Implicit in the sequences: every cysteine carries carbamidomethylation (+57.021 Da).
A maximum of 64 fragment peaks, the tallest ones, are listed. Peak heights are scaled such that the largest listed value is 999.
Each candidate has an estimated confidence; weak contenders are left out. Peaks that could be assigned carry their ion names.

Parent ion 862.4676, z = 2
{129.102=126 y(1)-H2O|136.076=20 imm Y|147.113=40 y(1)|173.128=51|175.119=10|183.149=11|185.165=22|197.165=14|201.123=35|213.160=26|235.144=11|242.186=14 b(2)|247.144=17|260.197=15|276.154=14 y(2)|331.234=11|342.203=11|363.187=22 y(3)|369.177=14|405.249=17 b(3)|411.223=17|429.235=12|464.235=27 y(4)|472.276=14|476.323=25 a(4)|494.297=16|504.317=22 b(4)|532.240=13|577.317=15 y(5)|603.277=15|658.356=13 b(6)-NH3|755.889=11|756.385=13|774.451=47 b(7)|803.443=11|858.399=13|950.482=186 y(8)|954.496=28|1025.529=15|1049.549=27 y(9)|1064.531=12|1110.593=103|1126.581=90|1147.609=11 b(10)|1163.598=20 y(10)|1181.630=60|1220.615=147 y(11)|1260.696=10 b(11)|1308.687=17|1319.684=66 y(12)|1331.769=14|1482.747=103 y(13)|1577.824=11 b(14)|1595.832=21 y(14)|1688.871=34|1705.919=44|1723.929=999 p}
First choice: KIYVGNVPFEITSEK
Probability: 0.99
Elemental formula: C80H126N18O24; Calculated monoisotopic mass: 1722.9192 Da; Error: +0.8 ppm; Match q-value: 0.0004; Neutral mass: 1722.921 Da; Stretches of unproven order: P8-E10

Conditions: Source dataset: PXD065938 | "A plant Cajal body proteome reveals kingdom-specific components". Organism(s): Nicotiana benthamiana. The study isolates plant Cajal bodies from Nicotiana benthamiana leaves by fluorescence-activated nuclei and particle sorting of coilin-GFP-labelled particles and profiles them by label-free proteomics against nuclear input and negative-control samples. TurboID proximity labelling with Cajal body proteins as baits, against free TurboID, complements the isolated proteome. The deposited runs are search-engine peak list partitions, each pooling spectra from all samples of one experiment. Sample conditions: material: leaf nuclear fractions and isolated Cajal bodies; extract: fluorescence-activated sorted nuclei and particles, crosslink reversed; method: label-free, Orbitrap Exploris 480, top20 HCD; pooled peak list. The peptides result from digestion with trypsin. Charge deconvolution was applied to those fragments whose charge was readable.